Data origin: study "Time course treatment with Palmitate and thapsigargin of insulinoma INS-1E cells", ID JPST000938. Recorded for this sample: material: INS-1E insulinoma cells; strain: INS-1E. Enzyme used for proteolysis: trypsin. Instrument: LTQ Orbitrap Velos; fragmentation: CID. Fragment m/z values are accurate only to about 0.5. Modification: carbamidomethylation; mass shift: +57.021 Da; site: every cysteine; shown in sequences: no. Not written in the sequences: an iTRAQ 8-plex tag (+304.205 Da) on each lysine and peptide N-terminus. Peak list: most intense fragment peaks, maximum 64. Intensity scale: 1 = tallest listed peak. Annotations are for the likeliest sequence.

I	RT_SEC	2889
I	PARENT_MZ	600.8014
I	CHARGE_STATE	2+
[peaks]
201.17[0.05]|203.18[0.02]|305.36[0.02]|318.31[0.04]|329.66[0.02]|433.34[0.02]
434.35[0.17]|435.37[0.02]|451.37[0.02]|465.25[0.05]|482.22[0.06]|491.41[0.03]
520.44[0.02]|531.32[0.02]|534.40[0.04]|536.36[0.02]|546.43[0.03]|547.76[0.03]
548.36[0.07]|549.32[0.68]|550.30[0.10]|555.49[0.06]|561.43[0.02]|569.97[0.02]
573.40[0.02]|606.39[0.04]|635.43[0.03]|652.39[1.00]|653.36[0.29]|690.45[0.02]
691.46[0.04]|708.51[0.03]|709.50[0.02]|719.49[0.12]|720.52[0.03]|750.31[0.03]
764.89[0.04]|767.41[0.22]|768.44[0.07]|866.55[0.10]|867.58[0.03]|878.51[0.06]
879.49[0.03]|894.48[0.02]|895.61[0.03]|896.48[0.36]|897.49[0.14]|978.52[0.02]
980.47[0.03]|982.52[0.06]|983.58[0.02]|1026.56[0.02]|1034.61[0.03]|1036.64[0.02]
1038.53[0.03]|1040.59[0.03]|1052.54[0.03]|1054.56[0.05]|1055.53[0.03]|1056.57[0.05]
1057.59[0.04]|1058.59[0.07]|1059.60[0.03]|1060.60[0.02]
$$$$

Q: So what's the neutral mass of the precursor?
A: With 1.00728 as the proton mass, (m/z − 1.00728) × 2 = 1199.588 Da.

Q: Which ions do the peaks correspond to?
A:
434.35,b1
435.37,b1 M+1
465.25,y3-NH3
482.22,y3
531.32,b2-H2O
549.32,b2
550.30,b2 M+1
606.39,b3
635.43,y5-NH3
652.39,y5
653.36,y5 M+1
691.46,a4
719.49,b4
720.52,b4 M+1
767.41,y6
768.44,y6 M+1
866.55,b5
867.58,b5 M+1
1026.56,b6

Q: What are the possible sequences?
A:
* EDGLFCR (prob. 99%)

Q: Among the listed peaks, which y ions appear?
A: y3, y5 and y6.

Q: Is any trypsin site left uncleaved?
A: No missed sites.